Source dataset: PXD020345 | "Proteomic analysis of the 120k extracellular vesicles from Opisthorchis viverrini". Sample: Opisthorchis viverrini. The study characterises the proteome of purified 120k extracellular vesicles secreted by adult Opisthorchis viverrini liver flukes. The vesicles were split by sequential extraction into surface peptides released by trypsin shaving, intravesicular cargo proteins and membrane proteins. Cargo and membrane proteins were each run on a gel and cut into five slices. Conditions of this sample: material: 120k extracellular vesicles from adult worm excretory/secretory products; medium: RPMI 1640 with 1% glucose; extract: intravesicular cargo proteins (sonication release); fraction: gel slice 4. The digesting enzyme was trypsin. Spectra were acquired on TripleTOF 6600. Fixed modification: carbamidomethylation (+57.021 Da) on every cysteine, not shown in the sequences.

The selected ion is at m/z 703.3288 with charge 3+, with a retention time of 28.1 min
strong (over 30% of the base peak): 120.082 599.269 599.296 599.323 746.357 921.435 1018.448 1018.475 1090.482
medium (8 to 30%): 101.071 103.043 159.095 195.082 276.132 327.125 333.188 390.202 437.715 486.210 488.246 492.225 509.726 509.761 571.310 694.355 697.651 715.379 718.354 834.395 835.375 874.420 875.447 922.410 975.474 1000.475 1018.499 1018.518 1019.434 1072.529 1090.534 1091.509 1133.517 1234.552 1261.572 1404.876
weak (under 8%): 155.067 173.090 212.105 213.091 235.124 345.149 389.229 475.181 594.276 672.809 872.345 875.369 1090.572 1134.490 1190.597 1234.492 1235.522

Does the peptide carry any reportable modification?
None.

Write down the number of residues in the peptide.
18 residues long.

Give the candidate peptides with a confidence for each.
  HGYQLFQTDPSGNCLGWK: 0.99

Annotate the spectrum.
101.071: imm(Q)
120.082: imm(F)
195.082: b_2+
213.091: DP internal
276.132: FQ internal
333.188: y_2+
390.202: y_3+
437.715: b_7++
486.210: b_4+
488.246: b_8++
509.726: y_9++
594.276: b_10++
599.296: b_5+
672.809: y_12-H2O++
697.651: prec-NH3+++
746.357: b_6+
834.395: y_7+
874.420: b_7+
921.435: y_8+
975.474: b_8+
1000.475: y_9-H2O+
1018.475: y_9+
1090.482: b_9+
1133.517: y_10+
1234.552: y_11+